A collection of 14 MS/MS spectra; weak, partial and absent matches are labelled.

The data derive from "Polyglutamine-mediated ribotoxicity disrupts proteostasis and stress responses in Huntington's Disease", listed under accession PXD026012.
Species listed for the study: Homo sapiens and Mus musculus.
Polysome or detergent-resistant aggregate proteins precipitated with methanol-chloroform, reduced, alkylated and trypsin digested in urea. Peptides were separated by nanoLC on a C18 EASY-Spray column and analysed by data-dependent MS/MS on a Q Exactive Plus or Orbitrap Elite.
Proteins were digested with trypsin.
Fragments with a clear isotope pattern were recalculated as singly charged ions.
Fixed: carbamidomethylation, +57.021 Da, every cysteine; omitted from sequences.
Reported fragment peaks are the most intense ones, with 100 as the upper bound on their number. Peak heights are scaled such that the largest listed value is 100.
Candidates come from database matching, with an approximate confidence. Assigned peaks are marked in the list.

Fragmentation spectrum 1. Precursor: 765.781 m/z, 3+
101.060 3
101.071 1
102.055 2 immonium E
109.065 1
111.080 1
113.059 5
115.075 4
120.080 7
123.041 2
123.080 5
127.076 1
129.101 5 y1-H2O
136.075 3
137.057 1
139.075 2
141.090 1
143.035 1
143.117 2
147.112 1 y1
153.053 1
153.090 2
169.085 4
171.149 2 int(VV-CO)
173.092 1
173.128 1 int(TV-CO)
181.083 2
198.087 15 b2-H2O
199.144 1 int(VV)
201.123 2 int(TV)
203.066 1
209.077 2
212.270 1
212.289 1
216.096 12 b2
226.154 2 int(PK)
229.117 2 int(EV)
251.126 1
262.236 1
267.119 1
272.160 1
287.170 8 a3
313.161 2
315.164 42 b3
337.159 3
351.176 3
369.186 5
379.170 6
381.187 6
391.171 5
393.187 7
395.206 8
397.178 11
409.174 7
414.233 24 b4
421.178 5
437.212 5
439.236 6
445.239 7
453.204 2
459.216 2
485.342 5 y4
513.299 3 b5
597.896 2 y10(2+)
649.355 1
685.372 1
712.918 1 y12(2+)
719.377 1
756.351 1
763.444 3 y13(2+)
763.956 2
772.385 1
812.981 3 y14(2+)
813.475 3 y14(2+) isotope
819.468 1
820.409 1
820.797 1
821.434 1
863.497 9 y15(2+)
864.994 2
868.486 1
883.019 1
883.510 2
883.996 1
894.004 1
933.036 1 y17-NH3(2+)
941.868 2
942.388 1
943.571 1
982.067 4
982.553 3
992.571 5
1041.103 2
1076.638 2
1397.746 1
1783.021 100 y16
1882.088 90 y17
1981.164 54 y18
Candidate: (carb)-TAVVVGTVTDDVRILEVPKLK [85%]; something unlisted [15%]
Chemical formula: C102H179N27O32
Bond coverage: 11 of 20
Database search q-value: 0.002
Species: Mus musculus
Residues whose order the peaks leave open: T1-A2, V12-V17, P18-L20

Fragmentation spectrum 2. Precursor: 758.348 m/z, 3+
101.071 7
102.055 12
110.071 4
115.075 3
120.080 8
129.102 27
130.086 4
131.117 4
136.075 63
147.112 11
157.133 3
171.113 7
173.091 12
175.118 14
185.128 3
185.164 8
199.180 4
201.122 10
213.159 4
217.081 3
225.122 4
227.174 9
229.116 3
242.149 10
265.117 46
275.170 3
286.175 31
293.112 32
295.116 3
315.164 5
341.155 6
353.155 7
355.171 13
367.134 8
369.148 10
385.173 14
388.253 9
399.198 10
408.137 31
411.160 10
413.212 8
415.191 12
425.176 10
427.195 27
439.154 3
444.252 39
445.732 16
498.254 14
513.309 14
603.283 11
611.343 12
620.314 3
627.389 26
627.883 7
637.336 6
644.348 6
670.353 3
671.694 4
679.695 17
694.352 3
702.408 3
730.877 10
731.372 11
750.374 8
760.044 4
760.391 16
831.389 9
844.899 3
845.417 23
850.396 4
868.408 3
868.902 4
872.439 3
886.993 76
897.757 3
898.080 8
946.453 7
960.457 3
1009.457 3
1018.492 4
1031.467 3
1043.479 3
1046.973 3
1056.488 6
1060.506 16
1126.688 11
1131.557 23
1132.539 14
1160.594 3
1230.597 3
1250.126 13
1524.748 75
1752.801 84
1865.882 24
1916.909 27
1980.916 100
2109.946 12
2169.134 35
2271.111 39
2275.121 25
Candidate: no confident match

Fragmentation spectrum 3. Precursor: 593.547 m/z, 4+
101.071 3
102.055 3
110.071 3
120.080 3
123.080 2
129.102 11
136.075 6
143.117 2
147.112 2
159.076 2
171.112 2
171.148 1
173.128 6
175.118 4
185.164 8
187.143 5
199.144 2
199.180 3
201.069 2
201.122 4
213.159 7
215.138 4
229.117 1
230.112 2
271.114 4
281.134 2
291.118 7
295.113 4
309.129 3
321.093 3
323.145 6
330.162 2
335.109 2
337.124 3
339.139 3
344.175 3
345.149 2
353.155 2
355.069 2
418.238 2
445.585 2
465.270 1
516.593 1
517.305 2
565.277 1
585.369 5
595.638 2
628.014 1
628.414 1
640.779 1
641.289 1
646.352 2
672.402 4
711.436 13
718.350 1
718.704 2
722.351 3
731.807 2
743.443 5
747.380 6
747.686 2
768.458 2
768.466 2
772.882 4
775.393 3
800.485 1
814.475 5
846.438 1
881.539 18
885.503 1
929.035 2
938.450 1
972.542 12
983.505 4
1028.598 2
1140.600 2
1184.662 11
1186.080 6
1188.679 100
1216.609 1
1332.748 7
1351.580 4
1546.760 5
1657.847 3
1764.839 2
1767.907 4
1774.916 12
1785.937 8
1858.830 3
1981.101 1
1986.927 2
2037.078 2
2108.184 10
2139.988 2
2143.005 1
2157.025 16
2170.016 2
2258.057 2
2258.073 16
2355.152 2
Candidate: unknown

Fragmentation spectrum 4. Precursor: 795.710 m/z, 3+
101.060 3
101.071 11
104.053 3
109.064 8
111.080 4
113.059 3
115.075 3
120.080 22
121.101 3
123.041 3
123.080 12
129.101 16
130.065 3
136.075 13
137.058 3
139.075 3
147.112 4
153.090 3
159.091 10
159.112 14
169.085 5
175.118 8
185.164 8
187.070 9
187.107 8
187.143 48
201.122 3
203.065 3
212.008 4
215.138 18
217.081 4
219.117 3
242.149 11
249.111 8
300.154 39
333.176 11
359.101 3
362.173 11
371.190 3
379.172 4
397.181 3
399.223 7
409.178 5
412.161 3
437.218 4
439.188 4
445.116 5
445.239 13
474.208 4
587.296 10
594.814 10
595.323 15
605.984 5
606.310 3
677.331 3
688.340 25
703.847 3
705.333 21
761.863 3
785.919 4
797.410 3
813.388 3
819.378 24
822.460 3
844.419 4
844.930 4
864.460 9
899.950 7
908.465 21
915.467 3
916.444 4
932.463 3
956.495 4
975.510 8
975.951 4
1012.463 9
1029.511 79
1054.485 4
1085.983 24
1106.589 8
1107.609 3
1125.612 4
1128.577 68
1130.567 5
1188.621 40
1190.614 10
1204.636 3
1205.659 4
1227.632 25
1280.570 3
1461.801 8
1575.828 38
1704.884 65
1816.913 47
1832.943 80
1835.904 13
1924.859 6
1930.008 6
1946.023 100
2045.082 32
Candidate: none found

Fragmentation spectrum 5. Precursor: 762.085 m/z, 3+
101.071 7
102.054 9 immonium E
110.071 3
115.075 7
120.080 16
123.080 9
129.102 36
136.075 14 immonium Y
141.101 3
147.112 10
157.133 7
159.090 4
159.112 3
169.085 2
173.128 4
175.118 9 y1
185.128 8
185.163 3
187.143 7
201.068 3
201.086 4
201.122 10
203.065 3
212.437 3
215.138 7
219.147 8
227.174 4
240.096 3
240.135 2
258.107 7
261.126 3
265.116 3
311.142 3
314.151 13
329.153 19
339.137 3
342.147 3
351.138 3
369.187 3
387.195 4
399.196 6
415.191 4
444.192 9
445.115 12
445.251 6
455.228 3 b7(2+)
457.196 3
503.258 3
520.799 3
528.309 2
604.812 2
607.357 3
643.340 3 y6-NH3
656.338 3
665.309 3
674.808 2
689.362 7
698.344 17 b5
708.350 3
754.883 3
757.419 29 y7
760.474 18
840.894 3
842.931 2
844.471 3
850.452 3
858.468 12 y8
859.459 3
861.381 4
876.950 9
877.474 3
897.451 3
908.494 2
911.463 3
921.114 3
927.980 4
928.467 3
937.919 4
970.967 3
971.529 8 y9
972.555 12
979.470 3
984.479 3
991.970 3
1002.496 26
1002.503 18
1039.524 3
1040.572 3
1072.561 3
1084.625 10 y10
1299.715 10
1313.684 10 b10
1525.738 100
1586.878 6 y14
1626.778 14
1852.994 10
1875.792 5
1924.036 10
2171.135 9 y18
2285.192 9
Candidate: LCK(cr)EVPNYKLITPAVVSER [25%]; something unlisted [75%]

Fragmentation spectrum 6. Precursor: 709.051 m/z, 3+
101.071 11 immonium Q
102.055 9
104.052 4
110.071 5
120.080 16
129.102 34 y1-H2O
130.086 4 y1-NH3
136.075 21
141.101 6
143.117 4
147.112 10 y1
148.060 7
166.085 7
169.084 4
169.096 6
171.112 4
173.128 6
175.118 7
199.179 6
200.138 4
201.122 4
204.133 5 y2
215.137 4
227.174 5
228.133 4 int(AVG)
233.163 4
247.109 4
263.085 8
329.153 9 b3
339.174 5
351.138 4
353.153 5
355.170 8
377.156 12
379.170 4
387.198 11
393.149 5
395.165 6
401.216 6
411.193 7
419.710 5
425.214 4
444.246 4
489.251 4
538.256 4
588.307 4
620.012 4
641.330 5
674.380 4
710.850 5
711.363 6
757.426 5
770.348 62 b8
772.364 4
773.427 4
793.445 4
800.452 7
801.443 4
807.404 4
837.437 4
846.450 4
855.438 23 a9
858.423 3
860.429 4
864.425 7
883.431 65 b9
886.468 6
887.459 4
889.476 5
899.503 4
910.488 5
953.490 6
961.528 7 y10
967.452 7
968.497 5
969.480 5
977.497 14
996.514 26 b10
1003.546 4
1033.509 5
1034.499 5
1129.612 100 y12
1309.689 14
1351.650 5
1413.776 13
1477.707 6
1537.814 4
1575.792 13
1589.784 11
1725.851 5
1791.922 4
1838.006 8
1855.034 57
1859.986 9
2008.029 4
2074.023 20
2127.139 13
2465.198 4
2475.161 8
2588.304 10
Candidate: DGRGAAQNIIPASTGAAK(lac)AVGK [30%]; something unlisted [70%]

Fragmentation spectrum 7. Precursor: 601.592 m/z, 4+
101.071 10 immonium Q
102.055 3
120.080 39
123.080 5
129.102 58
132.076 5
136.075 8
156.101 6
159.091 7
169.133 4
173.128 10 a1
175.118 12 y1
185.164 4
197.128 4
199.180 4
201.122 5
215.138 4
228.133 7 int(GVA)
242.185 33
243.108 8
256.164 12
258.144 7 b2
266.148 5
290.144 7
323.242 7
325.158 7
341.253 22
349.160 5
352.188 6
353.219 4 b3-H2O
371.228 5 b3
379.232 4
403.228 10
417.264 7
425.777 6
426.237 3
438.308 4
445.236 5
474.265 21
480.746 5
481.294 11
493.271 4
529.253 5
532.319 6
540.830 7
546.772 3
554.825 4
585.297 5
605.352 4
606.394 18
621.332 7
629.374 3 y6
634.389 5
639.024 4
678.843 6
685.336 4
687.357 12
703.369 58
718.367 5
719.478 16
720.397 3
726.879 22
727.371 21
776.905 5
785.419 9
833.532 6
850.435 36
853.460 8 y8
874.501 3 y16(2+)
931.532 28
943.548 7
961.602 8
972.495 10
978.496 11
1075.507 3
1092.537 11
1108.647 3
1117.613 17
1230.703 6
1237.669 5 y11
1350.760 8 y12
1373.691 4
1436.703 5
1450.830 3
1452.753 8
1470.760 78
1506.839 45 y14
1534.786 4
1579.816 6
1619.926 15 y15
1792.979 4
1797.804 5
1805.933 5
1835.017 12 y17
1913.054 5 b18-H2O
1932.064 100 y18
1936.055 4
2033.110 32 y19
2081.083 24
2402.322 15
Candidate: K(lac)GLTPSQIGVILRDSHGVAQVR [75%]; something unlisted [25%]

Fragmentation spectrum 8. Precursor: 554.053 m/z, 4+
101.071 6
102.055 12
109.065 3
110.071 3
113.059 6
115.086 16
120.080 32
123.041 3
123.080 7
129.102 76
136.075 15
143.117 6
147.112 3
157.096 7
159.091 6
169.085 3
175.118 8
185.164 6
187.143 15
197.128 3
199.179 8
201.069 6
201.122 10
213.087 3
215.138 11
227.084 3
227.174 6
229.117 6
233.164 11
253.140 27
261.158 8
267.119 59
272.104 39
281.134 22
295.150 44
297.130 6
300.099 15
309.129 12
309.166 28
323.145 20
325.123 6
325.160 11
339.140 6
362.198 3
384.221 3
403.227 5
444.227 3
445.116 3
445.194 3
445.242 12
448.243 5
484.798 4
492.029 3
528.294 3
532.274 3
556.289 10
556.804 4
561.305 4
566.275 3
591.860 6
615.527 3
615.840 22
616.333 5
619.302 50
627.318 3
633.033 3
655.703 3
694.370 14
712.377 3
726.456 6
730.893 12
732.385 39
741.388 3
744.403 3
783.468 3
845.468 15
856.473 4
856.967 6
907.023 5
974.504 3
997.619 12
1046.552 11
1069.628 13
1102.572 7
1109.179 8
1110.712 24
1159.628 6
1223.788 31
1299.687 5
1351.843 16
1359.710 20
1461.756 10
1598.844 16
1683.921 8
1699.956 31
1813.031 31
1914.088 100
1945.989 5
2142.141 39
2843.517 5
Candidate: unknown

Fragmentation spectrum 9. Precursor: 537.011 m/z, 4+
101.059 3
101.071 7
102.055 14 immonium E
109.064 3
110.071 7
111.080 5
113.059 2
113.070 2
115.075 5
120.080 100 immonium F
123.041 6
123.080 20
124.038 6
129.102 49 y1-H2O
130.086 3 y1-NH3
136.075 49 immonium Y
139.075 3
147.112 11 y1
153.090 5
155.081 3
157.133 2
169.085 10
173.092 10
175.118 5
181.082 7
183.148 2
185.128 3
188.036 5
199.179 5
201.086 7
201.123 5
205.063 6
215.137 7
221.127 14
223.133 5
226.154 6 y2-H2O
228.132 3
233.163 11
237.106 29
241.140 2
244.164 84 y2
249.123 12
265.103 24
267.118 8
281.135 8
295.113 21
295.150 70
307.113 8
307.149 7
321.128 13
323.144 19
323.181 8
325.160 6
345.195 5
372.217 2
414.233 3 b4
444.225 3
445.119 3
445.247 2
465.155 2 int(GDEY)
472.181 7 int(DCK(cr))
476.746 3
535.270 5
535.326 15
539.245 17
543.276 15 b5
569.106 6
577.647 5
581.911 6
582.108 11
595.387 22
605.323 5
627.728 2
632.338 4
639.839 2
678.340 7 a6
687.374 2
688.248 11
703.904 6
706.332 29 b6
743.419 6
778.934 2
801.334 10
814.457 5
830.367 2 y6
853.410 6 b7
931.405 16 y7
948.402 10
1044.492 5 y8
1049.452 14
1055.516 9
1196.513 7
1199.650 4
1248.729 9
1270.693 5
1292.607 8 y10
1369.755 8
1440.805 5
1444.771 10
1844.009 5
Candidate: KIGDEYFTFITDCK(cr)DPK [90%]
Chemical formula: C98H145N21O31S
Bond coverage: 9 of 16
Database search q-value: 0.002
Residues whose order the peaks leave open: K1-D4, T8-F9, D12-D15

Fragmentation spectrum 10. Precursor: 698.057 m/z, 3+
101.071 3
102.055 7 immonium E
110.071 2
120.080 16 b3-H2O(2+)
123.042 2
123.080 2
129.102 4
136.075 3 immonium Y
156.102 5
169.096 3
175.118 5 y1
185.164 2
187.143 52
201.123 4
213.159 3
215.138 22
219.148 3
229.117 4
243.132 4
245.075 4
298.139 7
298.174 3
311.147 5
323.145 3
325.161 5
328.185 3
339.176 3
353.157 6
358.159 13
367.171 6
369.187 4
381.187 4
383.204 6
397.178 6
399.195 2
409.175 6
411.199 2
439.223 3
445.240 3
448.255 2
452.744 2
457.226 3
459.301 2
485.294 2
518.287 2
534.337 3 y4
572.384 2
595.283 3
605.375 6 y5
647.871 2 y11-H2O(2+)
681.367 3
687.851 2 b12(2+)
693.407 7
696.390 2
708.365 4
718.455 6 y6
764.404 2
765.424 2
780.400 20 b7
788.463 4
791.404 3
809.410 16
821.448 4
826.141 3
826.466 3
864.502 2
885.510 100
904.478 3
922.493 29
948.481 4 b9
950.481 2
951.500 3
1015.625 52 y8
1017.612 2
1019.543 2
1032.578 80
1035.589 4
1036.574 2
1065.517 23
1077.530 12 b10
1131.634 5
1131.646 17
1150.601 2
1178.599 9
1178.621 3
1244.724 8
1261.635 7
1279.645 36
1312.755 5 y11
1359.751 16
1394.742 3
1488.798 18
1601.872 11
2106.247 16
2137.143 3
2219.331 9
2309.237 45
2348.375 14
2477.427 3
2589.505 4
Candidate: KAGNFYVPAEPK(lac)LAFVIR [40%]; something unlisted [60%]

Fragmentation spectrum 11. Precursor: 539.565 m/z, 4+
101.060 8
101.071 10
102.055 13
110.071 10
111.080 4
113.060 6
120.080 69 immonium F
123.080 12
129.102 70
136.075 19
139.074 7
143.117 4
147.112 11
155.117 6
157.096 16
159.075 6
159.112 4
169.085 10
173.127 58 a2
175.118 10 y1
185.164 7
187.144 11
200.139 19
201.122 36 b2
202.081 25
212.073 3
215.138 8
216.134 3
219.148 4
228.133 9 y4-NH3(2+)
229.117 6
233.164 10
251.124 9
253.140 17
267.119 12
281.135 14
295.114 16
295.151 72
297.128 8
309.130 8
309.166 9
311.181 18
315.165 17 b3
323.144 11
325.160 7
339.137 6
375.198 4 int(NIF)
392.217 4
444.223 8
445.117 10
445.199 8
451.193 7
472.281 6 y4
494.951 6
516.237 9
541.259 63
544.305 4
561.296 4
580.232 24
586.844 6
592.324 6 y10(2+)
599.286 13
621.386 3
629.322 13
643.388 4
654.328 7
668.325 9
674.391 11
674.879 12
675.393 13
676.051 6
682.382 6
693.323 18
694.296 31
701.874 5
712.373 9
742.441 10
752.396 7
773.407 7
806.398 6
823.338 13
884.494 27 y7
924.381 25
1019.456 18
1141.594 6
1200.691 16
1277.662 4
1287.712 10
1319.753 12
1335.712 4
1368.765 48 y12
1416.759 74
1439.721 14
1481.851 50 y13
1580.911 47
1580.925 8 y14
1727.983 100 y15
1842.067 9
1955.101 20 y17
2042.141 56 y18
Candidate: LSNIFVIGKGNKPW(ox)ISLPR [65%]; LSNIFVIGKGNKP(ox)WISLPR [5%]; something unlisted [30%]

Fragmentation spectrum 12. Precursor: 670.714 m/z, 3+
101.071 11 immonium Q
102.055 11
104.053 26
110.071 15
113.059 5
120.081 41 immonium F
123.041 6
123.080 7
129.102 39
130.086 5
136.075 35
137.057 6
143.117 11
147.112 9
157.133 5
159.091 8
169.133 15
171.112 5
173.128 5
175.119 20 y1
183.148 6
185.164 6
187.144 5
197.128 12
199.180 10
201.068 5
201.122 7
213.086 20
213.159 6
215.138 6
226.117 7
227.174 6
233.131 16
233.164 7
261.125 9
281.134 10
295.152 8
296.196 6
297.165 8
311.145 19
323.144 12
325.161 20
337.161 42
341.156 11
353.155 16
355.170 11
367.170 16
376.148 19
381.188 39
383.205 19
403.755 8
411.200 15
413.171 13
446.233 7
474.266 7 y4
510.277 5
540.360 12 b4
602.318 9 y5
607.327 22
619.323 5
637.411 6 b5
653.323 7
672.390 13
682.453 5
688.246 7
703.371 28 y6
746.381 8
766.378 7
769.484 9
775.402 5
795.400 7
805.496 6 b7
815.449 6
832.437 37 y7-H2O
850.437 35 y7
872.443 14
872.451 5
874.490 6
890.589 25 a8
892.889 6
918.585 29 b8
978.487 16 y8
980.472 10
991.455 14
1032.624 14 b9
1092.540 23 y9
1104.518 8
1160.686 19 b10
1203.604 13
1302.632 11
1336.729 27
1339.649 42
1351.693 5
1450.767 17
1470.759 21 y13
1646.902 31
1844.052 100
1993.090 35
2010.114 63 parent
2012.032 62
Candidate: (carb)-RLKVPPAINQFTQALDR [50%]; something unlisted [50%]

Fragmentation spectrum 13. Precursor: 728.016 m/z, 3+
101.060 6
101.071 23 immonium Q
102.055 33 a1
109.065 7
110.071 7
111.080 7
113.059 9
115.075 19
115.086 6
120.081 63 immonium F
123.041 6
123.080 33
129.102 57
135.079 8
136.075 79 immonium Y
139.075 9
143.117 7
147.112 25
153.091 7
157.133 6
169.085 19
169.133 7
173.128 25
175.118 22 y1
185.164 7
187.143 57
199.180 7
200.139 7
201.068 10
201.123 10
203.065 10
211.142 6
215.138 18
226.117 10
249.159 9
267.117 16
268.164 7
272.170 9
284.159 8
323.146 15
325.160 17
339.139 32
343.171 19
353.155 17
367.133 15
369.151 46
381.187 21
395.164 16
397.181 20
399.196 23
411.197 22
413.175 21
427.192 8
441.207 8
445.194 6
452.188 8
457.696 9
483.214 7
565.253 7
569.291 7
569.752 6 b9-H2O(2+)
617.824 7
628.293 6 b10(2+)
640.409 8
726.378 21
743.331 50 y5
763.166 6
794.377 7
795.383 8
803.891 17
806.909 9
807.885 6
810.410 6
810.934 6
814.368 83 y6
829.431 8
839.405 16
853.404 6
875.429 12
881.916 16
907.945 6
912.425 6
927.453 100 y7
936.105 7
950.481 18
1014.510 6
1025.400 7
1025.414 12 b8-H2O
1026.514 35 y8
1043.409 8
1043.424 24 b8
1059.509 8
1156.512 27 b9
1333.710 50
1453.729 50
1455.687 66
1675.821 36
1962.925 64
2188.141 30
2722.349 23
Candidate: EANM(ox)K(cr)CPQIVIAFYEER [30%]; something unlisted [70%]

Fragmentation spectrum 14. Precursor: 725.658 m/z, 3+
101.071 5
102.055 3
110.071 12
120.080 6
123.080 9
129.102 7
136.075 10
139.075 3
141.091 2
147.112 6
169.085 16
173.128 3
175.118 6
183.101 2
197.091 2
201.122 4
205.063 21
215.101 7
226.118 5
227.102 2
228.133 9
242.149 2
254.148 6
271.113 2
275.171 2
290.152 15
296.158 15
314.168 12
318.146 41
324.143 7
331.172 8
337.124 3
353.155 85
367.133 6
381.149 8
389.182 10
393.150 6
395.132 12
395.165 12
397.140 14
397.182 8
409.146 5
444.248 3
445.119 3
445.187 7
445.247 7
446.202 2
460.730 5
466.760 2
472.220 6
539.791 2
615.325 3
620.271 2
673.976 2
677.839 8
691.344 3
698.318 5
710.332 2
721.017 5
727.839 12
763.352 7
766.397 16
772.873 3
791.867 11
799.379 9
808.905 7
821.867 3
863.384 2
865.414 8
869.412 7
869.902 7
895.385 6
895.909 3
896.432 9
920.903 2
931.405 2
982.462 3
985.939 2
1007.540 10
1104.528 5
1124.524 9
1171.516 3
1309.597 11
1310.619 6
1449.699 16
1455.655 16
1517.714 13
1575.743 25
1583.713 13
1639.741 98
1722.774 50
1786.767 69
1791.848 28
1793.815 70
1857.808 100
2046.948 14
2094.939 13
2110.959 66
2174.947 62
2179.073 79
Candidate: no confident match